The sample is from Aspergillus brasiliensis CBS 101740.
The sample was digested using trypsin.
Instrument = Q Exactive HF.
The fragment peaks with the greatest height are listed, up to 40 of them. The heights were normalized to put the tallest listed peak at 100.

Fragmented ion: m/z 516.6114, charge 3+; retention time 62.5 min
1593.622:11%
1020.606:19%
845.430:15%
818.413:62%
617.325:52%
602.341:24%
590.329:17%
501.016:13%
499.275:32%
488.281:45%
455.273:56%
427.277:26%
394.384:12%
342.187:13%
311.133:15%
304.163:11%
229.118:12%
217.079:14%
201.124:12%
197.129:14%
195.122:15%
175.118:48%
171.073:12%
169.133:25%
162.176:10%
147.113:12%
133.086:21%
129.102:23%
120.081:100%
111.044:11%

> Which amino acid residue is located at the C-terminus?
Arginine (R)

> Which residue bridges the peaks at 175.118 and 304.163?
The distance between the peaks is 129.045, which fits the residue mass of glutamate (E), 129.043.

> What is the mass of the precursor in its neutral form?
By the relation M = (m/z − 1.00728) × 3, M is 1546.812 Da.

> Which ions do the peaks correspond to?
120.081  immonium F
175.118  y(1)
201.124  int. DI-CO
217.079  int. TD
229.118  int. DI
304.163  y(2)
342.187  b(3)
427.277  a(4)
455.273  b(4)
488.281  y(4)
602.341  b(5)
617.325  y(5)
818.413  b(7)
845.430  y(7)

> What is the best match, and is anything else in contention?
RANIFTDIEALER
Chance of being right: 99%
Other possibilities: none

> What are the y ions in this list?
y1, y2, y4, y5 and y7.

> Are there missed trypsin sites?
1 altogether: after R1.

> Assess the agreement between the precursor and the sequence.
m/z calculated: 516.6107. Resulting error: +1.3 ppm.

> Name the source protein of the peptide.
Eukaryotic translation initiation factor 3 subunit F (ASPBRDRAFT_29199, A0A1L9URA3), residues 208 to 220.